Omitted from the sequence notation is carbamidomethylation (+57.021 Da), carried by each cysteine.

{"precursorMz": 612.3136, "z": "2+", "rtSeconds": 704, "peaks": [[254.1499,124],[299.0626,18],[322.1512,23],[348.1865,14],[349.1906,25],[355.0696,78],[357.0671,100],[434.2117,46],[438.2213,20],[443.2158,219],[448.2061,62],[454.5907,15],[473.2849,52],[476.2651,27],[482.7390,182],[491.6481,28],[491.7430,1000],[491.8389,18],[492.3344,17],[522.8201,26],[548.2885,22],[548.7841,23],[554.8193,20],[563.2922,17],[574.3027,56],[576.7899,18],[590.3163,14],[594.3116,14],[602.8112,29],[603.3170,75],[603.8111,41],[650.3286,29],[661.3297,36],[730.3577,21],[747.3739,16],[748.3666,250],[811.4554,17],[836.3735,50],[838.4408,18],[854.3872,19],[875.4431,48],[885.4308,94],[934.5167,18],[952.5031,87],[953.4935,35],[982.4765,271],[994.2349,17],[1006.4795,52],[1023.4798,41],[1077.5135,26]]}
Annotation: y3 +MAK = 349.1906, y5 +PQ = 574.3027, y6 +S = 661.3297, y7 +S = 748.3666, y8 +H = 885.4308, y8^2 = 443.2158, y9 +P = 982.4765, y9^2 = 491.7430, y10^2 +I = 548.2885, y11^2 +G = 576.7899, b5 = 476.2651, b6 +S = 563.2922, b7 +S = 650.3286, b8 +P = 747.3739, b9 +Q = 875.4431, b9^2 = 438.2213, b10 +M = 1006.4795, b11 +A = 1077.5135, y7-H2O = 730.3577, y8-H2O^2 = 434.2117, y9-H2O^2 = 482.7390, prec-H2O^2 = 603.3170, prec-NH3^2 = 603.8111, int. PHS = 322.1512
Plausible peptides:
1) AGIPHSSPQMAK	0.99
Modified residues: none; Chemical formula: C52H86N16O16S; Calculated monoisotopic mass: 1222.6128 Da; Bonds covered: 11 of 11; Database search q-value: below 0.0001; From protein: 5'-nucleotidase family protein (MXAN_2470, Q1D9I3); Location: 355-366; Organism: Myxococcus xanthus; Precursor neutral mass: 1222.613 Da

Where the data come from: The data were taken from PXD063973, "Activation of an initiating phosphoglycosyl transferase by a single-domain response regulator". The sample was taken from Myxococcus xanthus DK 1622. Sample conditions: strain: DK1622 background; material: cells. Proteolytic enzyme: trypsin. Spectra were recorded on Orbitrap Exploris 480 using HCD fragmentation.